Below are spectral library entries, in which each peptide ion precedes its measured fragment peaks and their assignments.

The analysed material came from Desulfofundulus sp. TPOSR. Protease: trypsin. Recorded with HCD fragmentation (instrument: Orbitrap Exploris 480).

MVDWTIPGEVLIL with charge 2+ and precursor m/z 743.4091
104.054: 9 = immonium M
127.569: 5
132.082: 7
132.104: 6 = y1
159.093: 10 = immonium W
176.255: 5
185.167: 6
185.227: 5
199.181: 16
203.123: 22 = a2
227.177: 14 = y2-H2O
231.118: 18 = b2
235.645: 6
245.187: 43 = y2
256.132: 7
270.125: 8
274.122: 6 = int(DW-CO)
284.126: 56 = int(PGE)
302.113: 7 = int(DW)
314.210: 5
328.172: 6
346.144: 36 = b3
355.200: 16
376.368: 6
383.196: 85 = int(PGEV)
384.193: 6
385.155: 23 = int(DWT-H2O)
403.164: 12 = int(DWT)
459.228: 7
468.284: 26
478.270: 10
484.223: 12
496.278: 100 = int(PGEVL)
498.238: 15
504.233: 7 = a4
515.244: 9
532.223: 10 = b4
534.198: 6
542.262: 17
560.276: 6
581.373: 15
597.315: 8
609.364: 67 = int(PGEVLI)
613.311: 6
615.255: 24 = b5-H2O
629.282: 13
633.272: 17 = b5
647.288: 16
718.375: 9
728.344: 67 = b6-H2O
729.360: 14
740.461: 76 = y7
746.358: 62 = b6
841.420: 6
898.426: 9
997.447: 7
1011.477: 10 = b9-H2O
1029.475: 36 = b9
1030.493: 12
1110.537: 17 = b10-H2O
1128.543: 23 = b10
1223.624: 9 = b11-H2O
1477.328: 7
Match probability: 99%